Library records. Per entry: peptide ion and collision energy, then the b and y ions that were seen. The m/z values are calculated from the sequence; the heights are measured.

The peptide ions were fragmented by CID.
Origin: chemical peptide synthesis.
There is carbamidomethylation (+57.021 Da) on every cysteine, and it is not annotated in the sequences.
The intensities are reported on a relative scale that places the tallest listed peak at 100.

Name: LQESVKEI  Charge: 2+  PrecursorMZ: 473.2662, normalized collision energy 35
242.150:17 b2
244.658:7 y4²⁺
261.145:10 y2
288.174:3 y5²⁺
343.198:19 b6²⁺
352.695:9 y6²⁺
371.193:22 b3
389.239:9 y3
407.719:100 b7²⁺
416.724:50 y7²⁺
458.225:24 b4
488.308:5 y4
557.293:38 b5
575.340:9 y5
685.388:55 b6
704.383:7 y6
814.430:57 b7
832.441:7 y7

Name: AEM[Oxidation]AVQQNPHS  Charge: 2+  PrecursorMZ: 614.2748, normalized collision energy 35
201.087:1 b2
243.109:31 y2
340.162:38 y3
348.122:16 b3
355.664:2 y6²⁺
419.159:23 b4
454.204:61 y4
514.235:53 y9²⁺
518.228:94 b5
561.753:13 b10²⁺
578.756:2 y10²⁺
582.263:70 y5
646.286:25 b6
710.322:100 y6
774.345:50 b7
809.390:25 y7
880.427:32 y8
888.388:41 b8
1027.463:6 y9

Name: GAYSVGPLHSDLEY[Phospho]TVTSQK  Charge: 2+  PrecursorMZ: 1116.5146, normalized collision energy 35
362.203:7 y3
379.161:2 b4
463.251:10 y4
478.230:2 b5
485.243:1 b10²⁺
535.251:4 b6
562.320:6 y5
632.304:1 b7
663.367:8 y6
675.795:4 y11²⁺
744.324:9 y12²⁺
745.388:7 b8
785.335:3 b14²⁺
800.866:4 y13²⁺
835.859:4 b15²⁺
849.393:18 y14²⁺
877.904:48 y15²⁺
882.447:17 b9
906.397:10 y7
927.438:16 y16²⁺
935.917:2 b17²⁺
969.479:14 b10
970.954:27 y17²⁺
979.433:4 b18²⁺
1035.439:26 y8
1043.462:8 b19²⁺
1052.485:42 y18²⁺
1084.506:100 b11
1088.004:8 y19²⁺
1148.523:18 y9
1197.590:6 b12
1263.550:7 y10
1326.632:11 b13
1350.583:19 y11
1487.641:14 y12
1569.662:8 b14
1600.725:3 y13
1670.710:5 b15
1697.778:8 y14
1754.800:13 y15
1769.778:10 b16
1853.868:2 y16
1870.826:7 b17
1957.858:2 b18

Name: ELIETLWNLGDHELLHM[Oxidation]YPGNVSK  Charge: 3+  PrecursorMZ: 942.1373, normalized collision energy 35
356.218:3 b3
447.256:1 y4
456.218:1 y8²⁺
485.261:3 b4
504.278:2 y5
524.748:9 y9²⁺
581.290:3 y10²⁺
586.308:6 b5
601.330:14 y6
637.832:2 y11²⁺
699.392:10 b6
702.353:3 y12²⁺
711.357:3 b12²⁺
764.394:10 y7
770.882:13 y13²⁺
775.878:5 b13²⁺
828.396:10 y14²⁺
832.420:3 b14²⁺
856.907:20 y15²⁺
885.472:11 b7
888.962:19 b15²⁺
911.429:19 y8
913.449:33 y16²⁺
957.491:5 b16²⁺
970.470:39 y17²⁺
999.515:4 b8
1031.009:7 b17²⁺
1048.488:6 y9
1063.510:100 y18²⁺
1112.599:10 b9
1120.052:41 y19²⁺
1161.067:4 b19²⁺
1161.572:12 y10
1169.620:2 b10
1170.576:51 y20²⁺
1189.578:2 b20²⁺
1235.097:27 y21²⁺
1246.599:8 b21²⁺
1274.656:3 y11
1284.647:3 b11
1291.639:31 y22²⁺
1296.134:6 b22²⁺
1339.650:6 b23²⁺
1348.181:2 y23²⁺
1403.699:1 y12
1421.706:2 b12
1540.758:2 y13
1550.749:1 b13
1776.917:2 b15

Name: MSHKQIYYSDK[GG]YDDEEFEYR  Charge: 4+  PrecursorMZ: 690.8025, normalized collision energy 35
219.080:2 b2
306.650:2 b5²⁺
307.650:14 y4²⁺
338.182:55 y2
356.139:5 b3
363.192:16 b6²⁺
372.172:3 y5²⁺
380.183:1 b9³⁺
436.693:5 y6²⁺
444.723:57 b7²⁺
467.225:36 y3
484.234:2 b4
494.206:6 y7²⁺
499.238:1 b11³⁺
503.216:7 y10³⁺
526.255:53 b8²⁺
551.720:4 y8²⁺
553.593:12 b12³⁺
569.771:18 b9²⁺
570.569:5 y12³⁺
591.935:26 b13³⁺
612.292:12 b5
614.293:100 y4
624.923:17 y13³⁺
627.285:24 b10²⁺
630.277:32 b14³⁺
633.251:9 y9²⁺
673.291:27 b15³⁺
679.278:17 y14³⁺
716.306:38 b16³⁺
725.376:23 b6
743.336:53 y5
748.354:16 b11²⁺
754.320:27 y10²⁺
759.659:13 y16³⁺
765.328:18 b17³⁺
802.357:20 y17³⁺
808.343:18 b18³⁺
811.834:32 y11²⁺
829.885:15 b12²⁺
848.043:14 y18³⁺
855.350:38 y12²⁺
862.697:3 b19³⁺
872.378:26 y6
877.054:62 y19³⁺
887.399:30 b13²⁺
888.440:22 b7
936.882:94 y13²⁺
944.912:10 b14²⁺
987.405:24 y7
1009.433:15 b15²⁺
1018.413:27 y14²⁺
1051.503:6 b8
1073.955:25 b16²⁺
1074.955:13 y15²⁺
1102.432:15 y8
1138.535:2 b9
1147.489:2 b17²⁺
1212.010:2 b18²⁺
1253.562:1 b10
1265.496:6 y9

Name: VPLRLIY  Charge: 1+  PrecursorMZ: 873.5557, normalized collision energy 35
310.213:2 b3
408.249:6 y3
466.314:57 b4
564.350:25 y4
579.398:33 b5
677.434:16 y5
692.482:100 b6
774.487:9 y6

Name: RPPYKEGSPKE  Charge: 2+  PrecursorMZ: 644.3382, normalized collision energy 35
254.161:3 b2
276.155:1 y2
373.208:8 y3
506.764:3 b9²⁺
514.277:3 b4
517.262:5 y5
566.288:5 y10²⁺
570.812:100 b10²⁺
771.415:7 b6
828.436:4 b7
915.468:21 b8
1034.515:3 y9
1131.568:8 y10

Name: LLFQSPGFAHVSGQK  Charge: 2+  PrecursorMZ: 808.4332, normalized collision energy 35
332.193:2 y3
374.244:3 b3
419.225:13 y4
502.302:4 b4
514.270:5 y10²⁺
518.293:7 y5
549.790:2 b10²⁺
557.786:8 y11²⁺
589.334:12 b5
621.815:7 y12²⁺
655.352:13 y6
686.387:10 b6
695.349:65 y13²⁺
726.389:15 y7
735.380:3 b14²⁺
743.409:3 b7
751.891:8 y14²⁺
873.458:5 y8
890.477:4 b8
930.479:8 y9
961.514:4 b9
1027.532:100 y10
1098.573:6 b10
1114.564:46 y11
1197.641:13 b11
1242.623:5 y12
1284.674:4 b12
1389.691:3 y13
1469.754:3 b14

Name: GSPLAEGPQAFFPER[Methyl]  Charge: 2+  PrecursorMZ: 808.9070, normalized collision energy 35
355.198:3 b4
415.230:29 y3
426.235:7 b5
555.277:15 b6
562.298:28 y4
612.299:11 b7
631.812:6 y11²⁺
709.367:16 y5
736.880:100 y13²⁺
780.404:9 y6
837.410:2 b9
908.447:9 b10
1005.515:42 y8
1055.516:16 b11
1062.537:64 y9
1191.579:33 y10
1202.584:27 b12
1262.616:13 y11
1375.700:1 y12
1428.679:2 b14

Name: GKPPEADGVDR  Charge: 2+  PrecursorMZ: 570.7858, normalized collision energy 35
186.124:1 b2
429.701:1 y8²⁺
446.236:2 y4
478.228:100 y9²⁺
561.263:4 y5
695.336:1 b7
858.395:3 y8
955.448:9 y9

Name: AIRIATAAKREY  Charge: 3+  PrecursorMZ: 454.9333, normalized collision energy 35
182.081:4 y1
185.128:8 b2
298.164:19 y4²⁺
313.703:12 b6²⁺
333.682:69 y5²⁺
341.230:27 b3
349.221:8 b7²⁺
369.201:58 y6²⁺
384.740:8 b8²⁺
419.725:42 y7²⁺
448.787:85 b9²⁺
467.225:46 y3
511.785:12 y9²⁺
525.351:46 b5
526.838:27 b10²⁺
589.836:42 y10²⁺
591.359:27 b11²⁺
595.320:100 y4
626.398:46 b6
646.378:15 y11²⁺
666.357:96 y5
697.436:58 b7
737.394:38 y6
768.473:27 b8
838.442:12 y7

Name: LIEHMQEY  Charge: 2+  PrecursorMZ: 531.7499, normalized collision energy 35
182.081:52 y1
227.175:12 b2
247.142:13 b4²⁺
311.124:11 y2
312.662:1 b5²⁺
356.218:4 b3
376.692:4 b6²⁺
418.666:21 y6²⁺
439.182:5 y3
441.213:35 b7²⁺
475.208:1 y7²⁺
493.277:6 b4
570.223:3 y4
624.317:11 b5
707.282:4 y5
752.376:60 b6
836.324:36 y6
881.419:100 b7
949.408:2 y7

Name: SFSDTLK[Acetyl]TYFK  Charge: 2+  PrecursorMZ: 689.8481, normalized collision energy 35
235.108:15 b2
294.181:16 y2
322.140:6 b3
437.167:8 b4
457.245:26 y3
471.768:2 y7²⁺
538.214:14 b5
558.292:66 y4
572.798:30 y9²⁺
646.332:5 y10²⁺
651.298:28 b6
728.398:78 y5
821.404:27 b7
841.482:35 y6
922.452:12 b8
942.529:26 y7
1057.556:22 y8
1085.515:12 b9
1144.589:100 y9
1232.583:16 b10